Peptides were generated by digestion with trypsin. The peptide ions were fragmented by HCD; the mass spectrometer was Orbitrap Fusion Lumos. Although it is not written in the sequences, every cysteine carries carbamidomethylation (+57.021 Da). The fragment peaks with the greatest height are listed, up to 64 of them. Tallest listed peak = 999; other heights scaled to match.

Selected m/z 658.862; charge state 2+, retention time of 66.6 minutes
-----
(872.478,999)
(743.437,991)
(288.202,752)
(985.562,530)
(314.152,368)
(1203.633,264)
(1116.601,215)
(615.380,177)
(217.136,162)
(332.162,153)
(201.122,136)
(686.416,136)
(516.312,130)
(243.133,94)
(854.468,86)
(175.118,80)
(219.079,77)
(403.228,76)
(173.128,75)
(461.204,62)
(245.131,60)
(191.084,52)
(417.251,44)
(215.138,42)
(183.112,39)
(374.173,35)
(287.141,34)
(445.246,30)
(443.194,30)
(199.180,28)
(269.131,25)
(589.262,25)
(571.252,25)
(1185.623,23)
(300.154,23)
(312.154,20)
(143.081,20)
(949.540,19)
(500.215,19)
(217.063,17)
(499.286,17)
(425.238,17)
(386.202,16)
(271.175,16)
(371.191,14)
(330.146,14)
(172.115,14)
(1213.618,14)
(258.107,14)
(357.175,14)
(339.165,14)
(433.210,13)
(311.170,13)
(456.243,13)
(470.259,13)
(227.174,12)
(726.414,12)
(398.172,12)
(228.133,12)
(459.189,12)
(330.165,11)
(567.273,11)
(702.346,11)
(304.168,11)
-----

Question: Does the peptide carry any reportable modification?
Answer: Negative.

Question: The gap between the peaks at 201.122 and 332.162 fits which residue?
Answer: The gap comes to 131.040. The residue that fits is methionine (M), residue mass 131.040.

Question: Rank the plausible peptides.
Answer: ISMLEGAVLDIR (very strong, 99%)

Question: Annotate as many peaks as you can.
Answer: a2 = 173.128; y1 = 175.118; b2-H2O = 183.112; int SM-CO = 191.084; b2 = 201.122; int LE-CO = 215.138; int ML-CO = 217.136; int SM = 219.079; int GAV = 228.133; int LE = 243.133; int ML = 245.131; int EGA = 258.107; y2-NH3 = 271.175; y2 = 288.202; int LEG = 300.154; a3 = 304.168; b3-H2O = 314.152; b3 = 332.162; int EGAV = 357.175; int LEGA = 371.191; int MLE = 374.173; y3-NH3 = 386.202; y3 = 403.228; a4 = 417.251; b4 = 445.246; int SMLE = 461.204; y4-NH3 = 499.286; y4 = 516.312; y5 = 615.380; y6 = 686.416; b7 = 702.346; y7-NH3 = 726.414; y7 = 743.437; y8-H2O = 854.468; y8 = 872.478; y9 = 985.562; y10 = 1116.601; y11-H2O = 1185.623; y11 = 1203.633

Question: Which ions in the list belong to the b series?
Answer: b2, b3, b4 and b7.

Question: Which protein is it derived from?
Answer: Glutathione S-transferase class-mu 26 kDa isozyme (P08515, Schistosoma japonicum), residues 92 to 103.

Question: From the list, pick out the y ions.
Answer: y1, y2, y3, y4, y5, y6, y7, y8, y9, y10 and y11.